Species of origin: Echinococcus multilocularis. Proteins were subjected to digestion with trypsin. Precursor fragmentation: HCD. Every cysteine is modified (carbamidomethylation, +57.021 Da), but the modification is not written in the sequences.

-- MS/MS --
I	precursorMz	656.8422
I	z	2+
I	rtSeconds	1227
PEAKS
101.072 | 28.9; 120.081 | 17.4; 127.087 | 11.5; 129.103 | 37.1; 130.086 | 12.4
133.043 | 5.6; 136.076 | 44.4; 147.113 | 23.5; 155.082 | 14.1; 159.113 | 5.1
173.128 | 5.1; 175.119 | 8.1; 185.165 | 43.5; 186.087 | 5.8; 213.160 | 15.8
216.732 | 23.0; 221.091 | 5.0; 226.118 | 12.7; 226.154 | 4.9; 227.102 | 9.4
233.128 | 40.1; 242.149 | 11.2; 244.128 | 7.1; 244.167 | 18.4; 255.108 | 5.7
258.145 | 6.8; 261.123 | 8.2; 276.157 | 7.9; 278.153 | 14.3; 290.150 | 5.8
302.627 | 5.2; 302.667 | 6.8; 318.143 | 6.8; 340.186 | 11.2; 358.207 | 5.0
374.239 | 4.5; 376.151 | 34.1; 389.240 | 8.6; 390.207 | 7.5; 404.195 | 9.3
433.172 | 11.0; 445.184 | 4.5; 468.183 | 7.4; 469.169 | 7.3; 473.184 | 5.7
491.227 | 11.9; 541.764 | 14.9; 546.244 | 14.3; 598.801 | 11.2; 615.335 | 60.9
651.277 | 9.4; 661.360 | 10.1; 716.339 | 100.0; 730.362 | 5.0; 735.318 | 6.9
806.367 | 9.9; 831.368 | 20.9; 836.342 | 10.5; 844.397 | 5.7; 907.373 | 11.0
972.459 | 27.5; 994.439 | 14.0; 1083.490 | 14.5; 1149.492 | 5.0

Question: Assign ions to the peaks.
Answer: 147.113 (y(1) +K) | 276.157 (y(2) +E) | 389.240 (y(3) +L) | 615.335 (y(5) +PE) | 730.362 (y(6) +D) | 844.397 (y(7) +N) | 972.459 (y(9) +GA) | 213.160 (b(2) +VL) | 129.103 (y(1)-H2O) | 130.086 (y(1)-NH3) | 258.145 (y(2)-H2O) | 1083.490 (y(10)-NH3) | 541.764 (y(10)-H2O++) | 185.165 (a(2)) | 340.186 (int. PEL) | 101.072 (immonium Q)

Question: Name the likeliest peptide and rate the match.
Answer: VLQGANDPELEK (confidence 0.99)
Probably mixed in: YGPYDPQSCPK, charge 2, m/z 656.29; its peaks: 221.091 (b(2)) | 244.167 (y(2)) | 318.143 (b(3)) | 404.195 (y(3)) | 491.227 (y(4)) | 716.339 (y(6)) | 831.368 (y(7))